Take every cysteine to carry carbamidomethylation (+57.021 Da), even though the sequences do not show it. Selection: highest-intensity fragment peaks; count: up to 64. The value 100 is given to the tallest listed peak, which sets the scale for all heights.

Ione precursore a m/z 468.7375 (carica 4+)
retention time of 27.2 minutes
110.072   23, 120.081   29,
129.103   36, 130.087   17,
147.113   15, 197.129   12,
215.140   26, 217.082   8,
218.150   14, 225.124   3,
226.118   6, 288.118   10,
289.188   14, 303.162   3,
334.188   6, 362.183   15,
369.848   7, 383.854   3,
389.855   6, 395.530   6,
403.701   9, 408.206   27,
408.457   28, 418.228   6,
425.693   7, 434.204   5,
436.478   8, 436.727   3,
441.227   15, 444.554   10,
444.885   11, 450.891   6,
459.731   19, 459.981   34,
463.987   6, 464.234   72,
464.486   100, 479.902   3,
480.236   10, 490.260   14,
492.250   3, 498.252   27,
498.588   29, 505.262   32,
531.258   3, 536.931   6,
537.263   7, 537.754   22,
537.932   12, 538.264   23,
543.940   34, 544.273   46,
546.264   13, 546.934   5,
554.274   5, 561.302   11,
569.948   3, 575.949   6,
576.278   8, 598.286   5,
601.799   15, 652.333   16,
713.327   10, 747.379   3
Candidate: ELHSRPEQDKFSQ(+0.98)AAK (confident, 99%)
Modified residues: deamidation on Q13
Precursor mass error: +1.9 ppm
Matched intensity: 71%
Protein match: Dynactin subunit 2 (DCTN2, Q13561)
Species: Homo sapiens
Precursor neutral mass: 1870.921 Da
Order not fixed by the main ion series: S4-K10
Fragment matches:
immonium H	110.072
immonium F	120.081
y1-H2O	129.103
y1-NH3	130.087
y1	147.113
a2	215.140
SQ(+0.98) internal	217.082
y2	218.150
b2-H2O	225.124
SQ(+0.98)A internal	288.118
y3	289.188
b5-H2O^2+	303.162
b3-H2O	362.183
y14^4+	408.206
y14^4+ isotope	408.457
y4	418.228
y15^4+	436.478
y15^4+ isotope	436.727
p-H2O^4+	464.234
p-NH3^4+	464.486
b8-H2O^2+	480.236
KFSQ(+0.98) internal	492.250
y13^3+	498.252
y13^3+ isotope	498.588
y5	505.262
b9-H2O^2+	537.754
y14^3+	543.940
y14^3+ isotope	544.273
b15^3+	575.949
b15^3+ isotope	576.278
PEQDK internal	598.286
b10-H2O^2+	601.799
y6	652.333

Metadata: Sample from Homo sapiens. Which fragmentation method? HCD.